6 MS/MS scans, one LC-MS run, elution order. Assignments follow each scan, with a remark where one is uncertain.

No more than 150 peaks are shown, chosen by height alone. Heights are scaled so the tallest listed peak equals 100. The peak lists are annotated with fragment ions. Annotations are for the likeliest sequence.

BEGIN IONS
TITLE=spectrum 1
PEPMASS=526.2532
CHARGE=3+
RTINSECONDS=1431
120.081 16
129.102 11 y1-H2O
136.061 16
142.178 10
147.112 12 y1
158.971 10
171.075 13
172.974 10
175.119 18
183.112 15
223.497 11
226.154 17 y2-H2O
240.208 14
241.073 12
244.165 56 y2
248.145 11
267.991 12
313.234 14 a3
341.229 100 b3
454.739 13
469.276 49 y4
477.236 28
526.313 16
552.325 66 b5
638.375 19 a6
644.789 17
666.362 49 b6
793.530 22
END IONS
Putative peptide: RALPNNTSSS[+79.9663]PQPK
Estimated confidence: possible
Close rivals: RALPNNTS[+79.9663]SSPQPK [unlikely]; RALPNNTSS[+79.9663]SPQPK [unlikely]

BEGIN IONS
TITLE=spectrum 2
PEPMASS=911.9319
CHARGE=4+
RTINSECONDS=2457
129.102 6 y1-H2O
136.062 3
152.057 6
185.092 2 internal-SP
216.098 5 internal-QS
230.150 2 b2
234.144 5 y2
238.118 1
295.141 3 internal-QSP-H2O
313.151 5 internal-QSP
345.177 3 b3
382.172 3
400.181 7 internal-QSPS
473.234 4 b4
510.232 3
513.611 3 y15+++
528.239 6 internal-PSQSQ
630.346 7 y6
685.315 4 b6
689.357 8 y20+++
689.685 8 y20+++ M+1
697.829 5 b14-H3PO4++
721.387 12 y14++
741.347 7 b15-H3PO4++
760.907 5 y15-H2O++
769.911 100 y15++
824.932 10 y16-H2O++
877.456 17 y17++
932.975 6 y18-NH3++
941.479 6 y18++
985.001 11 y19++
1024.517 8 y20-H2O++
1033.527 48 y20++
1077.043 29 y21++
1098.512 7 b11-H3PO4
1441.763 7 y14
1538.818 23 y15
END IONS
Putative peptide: TKDQPDGSSLS[+79.9663]PAQSPSQSQPPAASSLREPGLESK
Estimated confidence: possible
Close rivals: TKDQPDGSS[+79.9663]LSPAQSPSQSQPPAASSLREPGLESK [unlikely]; TKDQPDGS[+79.9663]SLSPAQSPSQSQPPAASSLREPGLESK [unlikely]

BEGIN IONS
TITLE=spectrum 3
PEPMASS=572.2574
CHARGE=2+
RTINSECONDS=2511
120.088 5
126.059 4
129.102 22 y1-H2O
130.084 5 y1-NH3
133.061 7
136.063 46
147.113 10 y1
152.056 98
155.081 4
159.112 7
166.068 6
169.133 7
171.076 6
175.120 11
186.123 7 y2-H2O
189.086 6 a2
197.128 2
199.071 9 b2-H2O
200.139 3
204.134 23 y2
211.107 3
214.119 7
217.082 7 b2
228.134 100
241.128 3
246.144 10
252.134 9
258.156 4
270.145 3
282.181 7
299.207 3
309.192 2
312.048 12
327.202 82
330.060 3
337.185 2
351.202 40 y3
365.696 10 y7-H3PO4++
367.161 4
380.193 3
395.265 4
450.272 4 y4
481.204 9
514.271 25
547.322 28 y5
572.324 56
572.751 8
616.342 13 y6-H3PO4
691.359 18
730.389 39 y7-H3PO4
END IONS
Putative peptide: ESVNS[+79.9663]PVFGK
Estimated confidence: confident
Close rivals: none found
Modified residues: phosphorylation on S5 | Mass error: -0.6 ppm | Backbone bonds with an ion: 6 of 9

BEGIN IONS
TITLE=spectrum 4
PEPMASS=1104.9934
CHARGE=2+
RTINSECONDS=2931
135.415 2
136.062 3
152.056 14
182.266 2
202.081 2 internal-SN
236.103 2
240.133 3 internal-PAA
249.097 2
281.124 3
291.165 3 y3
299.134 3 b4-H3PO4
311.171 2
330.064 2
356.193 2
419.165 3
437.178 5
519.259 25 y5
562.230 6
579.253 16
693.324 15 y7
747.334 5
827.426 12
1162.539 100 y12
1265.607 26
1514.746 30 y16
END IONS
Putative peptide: AASS[+79.9663]PSNPAALPVASDSSPMGSK
Estimated confidence: likely
Close rivals: AAS[+79.9663]SPSNPAALPVASDSSPMGSK [unlikely]

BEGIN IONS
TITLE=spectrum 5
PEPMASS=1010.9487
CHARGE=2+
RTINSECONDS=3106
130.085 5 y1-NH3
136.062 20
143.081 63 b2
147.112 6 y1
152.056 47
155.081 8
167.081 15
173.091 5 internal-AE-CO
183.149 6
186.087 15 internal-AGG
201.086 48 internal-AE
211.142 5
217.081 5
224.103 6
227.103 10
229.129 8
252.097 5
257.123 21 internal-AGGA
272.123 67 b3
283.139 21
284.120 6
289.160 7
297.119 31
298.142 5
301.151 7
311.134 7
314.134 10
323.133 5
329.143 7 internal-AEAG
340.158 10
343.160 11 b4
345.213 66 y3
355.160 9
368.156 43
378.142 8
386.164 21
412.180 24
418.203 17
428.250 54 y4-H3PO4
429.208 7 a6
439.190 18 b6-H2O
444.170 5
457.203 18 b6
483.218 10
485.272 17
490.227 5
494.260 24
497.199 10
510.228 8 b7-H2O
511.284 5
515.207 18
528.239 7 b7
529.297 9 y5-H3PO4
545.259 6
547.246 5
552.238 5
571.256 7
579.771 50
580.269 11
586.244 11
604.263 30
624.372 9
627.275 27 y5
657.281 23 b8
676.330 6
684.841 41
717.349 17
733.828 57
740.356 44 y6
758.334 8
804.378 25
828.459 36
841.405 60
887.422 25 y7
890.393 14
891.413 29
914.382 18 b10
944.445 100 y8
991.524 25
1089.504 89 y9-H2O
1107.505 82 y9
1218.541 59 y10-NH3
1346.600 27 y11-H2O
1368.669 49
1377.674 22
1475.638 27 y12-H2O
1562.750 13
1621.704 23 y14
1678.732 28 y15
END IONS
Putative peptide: AAEAGGAEEQYGFLTT[+79.9663]PTK
Estimated confidence: confident
Close rivals: none found
Modified residues: phosphorylation on T16 | Mass error: +0.1 ppm | Backbone bonds with an ion: 14 of 18

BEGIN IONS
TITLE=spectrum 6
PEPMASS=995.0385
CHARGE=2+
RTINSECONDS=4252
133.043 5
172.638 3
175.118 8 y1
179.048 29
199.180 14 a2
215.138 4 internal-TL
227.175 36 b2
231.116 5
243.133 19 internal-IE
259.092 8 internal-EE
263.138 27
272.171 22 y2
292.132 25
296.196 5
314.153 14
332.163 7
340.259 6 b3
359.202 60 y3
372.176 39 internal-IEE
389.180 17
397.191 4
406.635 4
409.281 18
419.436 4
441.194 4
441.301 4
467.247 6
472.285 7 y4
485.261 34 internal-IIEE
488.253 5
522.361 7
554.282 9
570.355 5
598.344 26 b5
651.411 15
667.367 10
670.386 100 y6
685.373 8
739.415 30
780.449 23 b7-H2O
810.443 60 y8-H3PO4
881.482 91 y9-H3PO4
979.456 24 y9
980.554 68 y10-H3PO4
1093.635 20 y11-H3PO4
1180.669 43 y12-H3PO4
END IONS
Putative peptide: IIIEELSLVAAS[+79.9663]PTLSPR
Estimated confidence: confident
Close rivals: none found
Modified residues: phosphorylation on S12 | Mass error: +1.5 ppm | Backbone bonds with an ion: 9 of 17

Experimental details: The sample was obtained from Homo sapiens. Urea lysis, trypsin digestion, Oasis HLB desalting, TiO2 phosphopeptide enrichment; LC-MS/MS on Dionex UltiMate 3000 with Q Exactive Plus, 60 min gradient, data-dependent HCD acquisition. The enzyme used for digestion was trypsin. The spectra were recorded on Q Exactive Plus.